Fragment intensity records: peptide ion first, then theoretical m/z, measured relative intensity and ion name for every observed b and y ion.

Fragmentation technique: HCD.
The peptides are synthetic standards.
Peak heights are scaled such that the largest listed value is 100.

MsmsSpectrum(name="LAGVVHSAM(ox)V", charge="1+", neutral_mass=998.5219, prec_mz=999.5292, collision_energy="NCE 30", mass=[242.150,265.122,336.159,341.218,423.191,440.287,560.250,577.346,659.318,664.378,735.415,758.387,815.408,882.450,886.445], y=[8.00,4.00,3.00,24.00,5.00,14.00,100.00,81.01,27.00,56.98,45.00,3.00,13.00,23.00,4.00], ann=["b3","y2","y3","b4","y4","b5","y5","b6","y6","b7","b8","y7","y8","b9","y9"])

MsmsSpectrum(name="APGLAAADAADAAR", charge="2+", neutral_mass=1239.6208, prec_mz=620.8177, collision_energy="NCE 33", mass=[169.097,175.119,226.119,246.156,317.193,339.203,410.240,432.220,481.277,503.257,552.314,574.294,585.299,667.341,689.321,738.378,760.358,831.396,902.433,924.442,1015.517,1072.538,1169.591], y=[18.99,9.00,48.00,2.00,29.00,52.98,31.01,5.00,15.00,9.00,4.00,38.99,46.00,3.00,35.01,1.00,54.98,83.01,100.00,1.00,10.00,35.01,2.00], ann=["b2","y1","b3","y2","y3","b4","b5","y4","b6","y5","b7","y6","y13 2+","b8","y7","b9","y8","y9","y10","b11","y11","y12","y13"])

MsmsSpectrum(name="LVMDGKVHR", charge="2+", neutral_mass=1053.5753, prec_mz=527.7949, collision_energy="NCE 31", mass=[175.119,213.160,298.685,312.178,344.200,356.198,411.246,421.719,459.227,471.253,539.341,596.363,711.390,743.412,842.430,880.471,941.499], y=[20.00,45.00,10.00,8.00,2.00,8.00,10.00,77.98,4.00,36.01,3.00,32.01,36.01,4.00,100.00,4.00,6.00], ann=["y1","b2","y5 2+","y2","b3","y6 2+","y3","y7 2+","b4","y8 2+","y4","y5","y6","b7","y7","b8","y8"])

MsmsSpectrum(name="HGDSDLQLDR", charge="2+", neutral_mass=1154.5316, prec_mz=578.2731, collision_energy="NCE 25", mass=[175.119,195.088,290.146,310.115,512.174,531.289,625.258,644.373,753.316,759.400,846.432,961.458,981.427,1018.480], y=[26.00,29.00,4.00,16.00,22.00,7.00,5.00,26.00,8.00,8.00,23.00,46.00,26.00,100.00], ann=["y1","b2","y2","b3","b5","y4","b6","y5","b7","y6","y7","y8","b9","y9"])

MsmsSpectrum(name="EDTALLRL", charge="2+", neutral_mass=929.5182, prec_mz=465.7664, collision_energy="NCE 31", mass=[132.102,245.077,257.689,288.203,343.732,346.124,401.287,417.162,514.371,585.408,686.456,801.483], y=[6.00,14.00,2.00,34.01,1.00,4.00,79.98,1.00,100.00,56.01,42.99,11.00], ann=["y1","b2","y4 2+","y2","y6 2+","b3","y3","b4","y4","y5","y6","y7"])

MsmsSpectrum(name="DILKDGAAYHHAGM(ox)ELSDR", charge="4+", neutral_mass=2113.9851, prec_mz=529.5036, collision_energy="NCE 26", mass=[175.119,229.118,245.635,290.146,342.202,377.178,383.674,390.177,444.531,447.703,450.558,468.210,490.262,499.570,510.897,516.232,542.584,549.239,580.279,584.762,585.324,591.937,611.304,619.305,629.632,642.346,646.823,647.632,666.294,667.327,675.333,701.812,713.383,748.851,765.841,766.340,784.420,813.372,823.361,894.399,1031.458], y=[14.00,22.00,4.00,4.00,3.00,79.00,5.00,2.00,6.00,2.00,8.00,6.00,34.01,30.00,7.00,10.00,56.98,2.00,11.00,22.00,5.00,24.00,8.00,21.00,100.00,5.00,3.00,3.00,17.00,6.00,15.00,11.00,11.00,10.00,4.00,6.00,8.00,41.99,21.00,3.00,2.00], ann=["y1","b2","y4 2+","y2","b3","y3","y6 2+","y10 3+","y11 3+","y8 2+","b13 3+","y12 3+","y4","b14 3+","y14 3+","y9 2+","b15 3+","y15 3+","b16 3+","y10 2+","b5","y16 3+","b11 2+","y5","y17 3+","b6","b12 2+","b18 3+","y11 2+","y18 3+","b13 2+","y12 2+","b7","b14 2+","y14 2+","y6","b8","b15 2+","y7","y8","y9"])

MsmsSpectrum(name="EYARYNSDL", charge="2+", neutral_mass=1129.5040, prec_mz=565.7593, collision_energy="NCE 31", mass=[132.102,247.129,293.113,334.161,520.251,767.368,797.358,838.405,884.390,999.417], y=[100.00,50.00,15.00,9.00,18.99,20.00,32.01,91.99,22.00,75.00], ann=["y1","y2","b2","y3","b4","y6","b6","y7","b7","b8"])

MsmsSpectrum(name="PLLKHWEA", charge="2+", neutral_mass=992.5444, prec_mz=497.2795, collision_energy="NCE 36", mass=[211.144,219.098,324.228,388.234,405.177,448.753,452.323,452.756,542.236,589.382,670.331,775.461,783.415,896.499], y=[100.00,4.00,20.00,12.00,14.00,4.00,10.00,11.00,97.02,9.00,35.01,7.00,42.99,28.00], ann=["b2","y2","b3","b6 2+","y3","y7 2+","b4","b7 2+","y4","b5","y5","b6","y6","y7"])

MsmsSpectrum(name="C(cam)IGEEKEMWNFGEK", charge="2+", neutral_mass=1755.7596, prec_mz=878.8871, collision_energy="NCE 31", mass=[147.113,274.122,276.155,331.143,333.177,460.186,480.245,584.776,589.229,594.288,649.298,717.324,741.313,742.330,780.367,798.872,846.366,911.408,977.407,1040.451,1163.486,1168.546,1277.529,1297.588,1424.597,1426.631,1483.652,1610.661], y=[48.00,77.00,16.00,45.00,74.02,42.99,77.98,6.00,28.00,66.02,6.00,8.00,8.00,100.00,62.01,23.00,28.00,72.02,27.00,91.02,9.00,62.99,16.00,64.01,7.00,8.00,83.98,6.00], ann=["y1","b2","y2","b3","y3","b4","y4","y9 2+","b5","y5","y10 2+","b6","b12 2+","y12 2+","y6","y13 2+","b7","y7","b8","y8","b9","y9","b10","y10","b11","y11","y12","b13"])

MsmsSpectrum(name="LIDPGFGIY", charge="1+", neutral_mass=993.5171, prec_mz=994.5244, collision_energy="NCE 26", mass=[342.202,496.277,499.255,643.345,653.329,700.366,768.356,813.451], y=[2.00,4.00,3.00,23.00,100.00,22.00,25.00,36.01], ann=["b3","b5","y4","b6","y6","b7","y7","b8"])

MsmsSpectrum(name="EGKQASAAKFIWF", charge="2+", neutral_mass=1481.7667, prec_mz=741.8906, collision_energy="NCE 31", mass=[166.086,315.166,352.166,436.235,443.225,465.250,509.769,514.262,520.782,566.311,601.294,648.859,659.351,672.331,677.369,740.413,743.368,811.450,871.463,882.487,969.519,1018.532,1040.556,1131.616,1168.615], y=[7.00,13.00,100.00,7.00,34.01,5.00,21.00,28.00,4.00,18.99,7.00,9.00,25.00,9.00,7.00,13.00,18.01,11.00,20.00,7.00,24.00,25.00,25.00,81.98,12.00], ann=["y1","b3","y2","b9 2+","b4","y3","b10 2+","b5","y9 2+","b11 2+","b6","y11 2+","b12 2+","b7","y12 2+","y5","b8","y6","b9","y7","y8","b10","y9","b11","y10"])

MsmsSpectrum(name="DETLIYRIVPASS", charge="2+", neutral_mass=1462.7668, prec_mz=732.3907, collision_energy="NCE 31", mass=[106.050,193.082,245.077,346.124,361.172,446.232,459.209,460.240,572.293,729.425,891.457,892.489,1004.541,1005.573,1103.609,1118.657,1219.704,1271.699], y=[2.00,21.00,17.00,32.01,89.99,6.00,8.00,4.00,3.00,8.00,10.00,28.00,20.00,33.01,100.00,7.00,7.00,11.00], ann=["y1","y2","b2","b3","y4","b7 2+","b4","y5","b5","y7","b7","y8","b8","y9","b9","y10","y11","b11"])